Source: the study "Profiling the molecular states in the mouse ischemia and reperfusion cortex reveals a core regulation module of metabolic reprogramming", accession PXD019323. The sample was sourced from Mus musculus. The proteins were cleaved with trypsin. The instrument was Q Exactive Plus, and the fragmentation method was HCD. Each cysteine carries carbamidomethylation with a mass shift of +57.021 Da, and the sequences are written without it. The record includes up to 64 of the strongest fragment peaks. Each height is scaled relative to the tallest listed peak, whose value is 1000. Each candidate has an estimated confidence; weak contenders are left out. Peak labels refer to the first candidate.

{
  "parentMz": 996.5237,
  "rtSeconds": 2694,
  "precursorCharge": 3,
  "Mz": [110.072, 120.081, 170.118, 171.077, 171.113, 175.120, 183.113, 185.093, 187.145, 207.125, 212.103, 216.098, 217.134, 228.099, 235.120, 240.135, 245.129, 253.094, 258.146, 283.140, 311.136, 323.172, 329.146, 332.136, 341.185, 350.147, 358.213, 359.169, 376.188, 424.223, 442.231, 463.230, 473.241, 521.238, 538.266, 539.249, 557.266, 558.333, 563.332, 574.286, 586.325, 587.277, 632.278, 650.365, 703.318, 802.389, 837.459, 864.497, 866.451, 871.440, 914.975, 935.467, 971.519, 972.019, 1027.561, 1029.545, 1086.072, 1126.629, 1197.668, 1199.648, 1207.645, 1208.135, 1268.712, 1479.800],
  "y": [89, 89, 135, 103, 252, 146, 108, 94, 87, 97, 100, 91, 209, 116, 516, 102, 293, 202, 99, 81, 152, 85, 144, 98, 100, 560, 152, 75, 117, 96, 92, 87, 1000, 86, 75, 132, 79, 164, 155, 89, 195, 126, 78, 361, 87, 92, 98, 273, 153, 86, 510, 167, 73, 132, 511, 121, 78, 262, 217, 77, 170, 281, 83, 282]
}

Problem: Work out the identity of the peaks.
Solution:
immonium H: 110.072
immonium F: 120.081
b2: 171.113
y1: 175.120
b3-H2O: 240.135
b3: 258.146
int. PNA: 283.140
b4-H2O: 341.185
int. PHD: 350.147
int. PFL: 358.213
int. FLD: 376.188
b5-H2O: 442.231
int. DIPH: 463.230
int. PFLD: 473.241
y5: 563.332
b6: 574.286
int. PFLDI: 586.325
int. PHDPNA: 632.278
y6: 650.365
y7: 864.497
y15^2: 866.451
y16^2: 914.975
y17^2: 971.519
y17^2+i: 972.019
y8: 1027.561
y9: 1126.629
y10: 1197.668
y11: 1268.712
y13: 1479.800

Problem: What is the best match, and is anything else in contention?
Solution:
1) IGSTTNPFLDIPHDPNAAVYK[hydroxyisobutyryl]SGFLAR (prob. 0.90)

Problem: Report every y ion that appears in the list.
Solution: y1, y5, y6, y7, y8, y9, y10, y11, y13, y15, y16 and y17.